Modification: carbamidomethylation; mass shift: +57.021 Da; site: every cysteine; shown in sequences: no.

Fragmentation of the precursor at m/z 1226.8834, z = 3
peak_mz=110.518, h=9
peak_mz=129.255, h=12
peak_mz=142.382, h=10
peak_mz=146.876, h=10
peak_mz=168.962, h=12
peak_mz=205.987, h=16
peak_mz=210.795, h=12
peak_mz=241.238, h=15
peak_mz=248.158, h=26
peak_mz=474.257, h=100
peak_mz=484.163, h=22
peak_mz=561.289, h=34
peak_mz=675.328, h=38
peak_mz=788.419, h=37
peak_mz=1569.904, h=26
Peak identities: 248.158 (y2 +TK); 474.257 (y4 +PE); 561.289 (y5 +S); 675.328 (y6 +N); 788.419 (y7 +L); 484.163 (b5-18)
Assignment: EEGEGMETTDTESVSSASTYTQSLEQLLNSPETK 0.60
Observed mass: 3677.628 Da

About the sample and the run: Derived from Homo sapiens. Cleaved with trypsin. Ions fragmented via HCD.